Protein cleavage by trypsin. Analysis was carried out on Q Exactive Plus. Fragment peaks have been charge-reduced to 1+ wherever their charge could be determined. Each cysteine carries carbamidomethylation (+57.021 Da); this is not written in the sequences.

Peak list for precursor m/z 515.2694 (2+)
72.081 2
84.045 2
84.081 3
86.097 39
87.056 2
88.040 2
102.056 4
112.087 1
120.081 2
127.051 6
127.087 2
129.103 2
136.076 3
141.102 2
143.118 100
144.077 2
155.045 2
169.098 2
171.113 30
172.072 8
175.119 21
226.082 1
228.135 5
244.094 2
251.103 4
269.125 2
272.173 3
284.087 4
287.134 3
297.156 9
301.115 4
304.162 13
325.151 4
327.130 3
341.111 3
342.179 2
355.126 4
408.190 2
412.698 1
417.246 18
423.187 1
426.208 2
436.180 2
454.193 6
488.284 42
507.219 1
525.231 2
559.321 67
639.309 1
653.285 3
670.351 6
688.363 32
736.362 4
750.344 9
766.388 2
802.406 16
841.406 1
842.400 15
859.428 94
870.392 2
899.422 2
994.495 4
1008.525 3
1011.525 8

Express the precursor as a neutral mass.
1028.524 Da, calculated as (m/z − 1.00728) × 2.

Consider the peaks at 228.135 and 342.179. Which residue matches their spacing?
A residue mass of 114.043, that of asparagine (N), matches the observed gap of 114.044.

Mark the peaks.
175.119	y1
304.162	y2
417.246	y3
488.284	y4
559.321	y5
688.363	y6
802.406	y7
859.428	y8
171.113	b2
228.135	b3
342.179	b4
287.134	y2-NH3
670.351	y6-H2O
842.400	y8-NH3
325.151	b4-NH3
454.193	b5-NH3
525.231	b6-NH3
143.118	a2
144.077	internal-GN-CO
172.072	internal-GN
226.082	internal-NE-H2O
244.094	internal-NE
301.115	internal-GNE
84.045	immonium E-H2O
86.097	immonium L/I
87.056	immonium N
102.056	immonium E
112.087	immonium R-NH3

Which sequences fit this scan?
GLGNEAAIER [secure]

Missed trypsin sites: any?
The peptide contains none.

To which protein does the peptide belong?
Aspartate aminotransferase family protein (DN595_09165, A0AB37VIW8), residues 59 to 68 (not unique: other genes encoding it, 9).